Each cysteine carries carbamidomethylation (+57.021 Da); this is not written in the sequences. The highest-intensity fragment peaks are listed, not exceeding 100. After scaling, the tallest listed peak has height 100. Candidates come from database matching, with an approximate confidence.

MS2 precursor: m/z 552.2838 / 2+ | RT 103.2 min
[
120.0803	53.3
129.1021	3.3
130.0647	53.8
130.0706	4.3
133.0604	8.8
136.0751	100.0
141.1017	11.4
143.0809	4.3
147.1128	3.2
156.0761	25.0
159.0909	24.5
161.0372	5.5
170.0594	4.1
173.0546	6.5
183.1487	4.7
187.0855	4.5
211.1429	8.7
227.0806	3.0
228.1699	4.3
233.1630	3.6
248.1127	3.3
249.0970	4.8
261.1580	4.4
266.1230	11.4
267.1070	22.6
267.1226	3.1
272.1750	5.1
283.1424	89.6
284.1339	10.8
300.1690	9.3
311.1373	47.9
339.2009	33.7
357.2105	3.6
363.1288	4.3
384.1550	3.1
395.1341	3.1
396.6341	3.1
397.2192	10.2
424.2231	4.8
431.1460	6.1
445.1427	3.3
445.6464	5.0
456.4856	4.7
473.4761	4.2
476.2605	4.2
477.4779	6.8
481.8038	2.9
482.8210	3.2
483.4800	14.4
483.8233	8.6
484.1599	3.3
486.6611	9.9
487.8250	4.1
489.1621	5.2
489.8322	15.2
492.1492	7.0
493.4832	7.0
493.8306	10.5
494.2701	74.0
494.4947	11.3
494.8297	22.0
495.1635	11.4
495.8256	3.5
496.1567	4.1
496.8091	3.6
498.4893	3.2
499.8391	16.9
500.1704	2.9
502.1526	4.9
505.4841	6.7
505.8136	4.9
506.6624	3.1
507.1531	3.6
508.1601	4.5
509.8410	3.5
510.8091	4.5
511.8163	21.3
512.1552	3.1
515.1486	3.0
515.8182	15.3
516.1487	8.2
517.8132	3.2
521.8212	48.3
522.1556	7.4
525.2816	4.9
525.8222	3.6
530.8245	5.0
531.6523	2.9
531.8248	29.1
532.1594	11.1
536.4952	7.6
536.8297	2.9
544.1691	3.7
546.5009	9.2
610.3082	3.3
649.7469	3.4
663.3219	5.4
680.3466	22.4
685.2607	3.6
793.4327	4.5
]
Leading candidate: YFLWPLQH (0.99)
PTMs: none | Molecular formula: C57H74N12O11 | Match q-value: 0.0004 | From protein: Ribosyldihydronicotinamide dehydrogenase [quinone] (Nqo2, Q9JI75) | Protein's organism: Mus musculus | Observed mass: 1102.553 Da | Stretches of unproven order: Y1-F2
Assigned peaks: 120.08 (imm(F)); 136.08 (imm(Y)); 156.08 (y1); 159.09 (imm(W)); 183.15 (int(PL-CO)); 211.14 (int(PL)); 233.16 (int(FL-CO)); 261.16 (int(FL)); 266.12 (y2-H2O); 267.11 (y2-NH3); 272.18 (int(LW-CO)); 283.14 (a2); 284.13 (y2); 300.17 (int(LW)); 311.14 (b2); 339.20 (int(PLQ)); 397.22 (y3); 424.22 (b3); 476.26 (y4-H2O); 494.27 (y4); 525.28 (int(WPLQ)); 663.32 (y5-NH3); 680.35 (y5); 793.43 (y6)

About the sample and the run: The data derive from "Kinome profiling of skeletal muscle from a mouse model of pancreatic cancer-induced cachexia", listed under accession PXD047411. Organism: Mus musculus. The sample: strain: C57BL/6J; material: quadriceps muscle; extract: multiplexed kinase inhibitor bead enrichment. The proteins had been digested by trypsin. The spectra come from Q Exactive HF, and fragmentation was by HCD.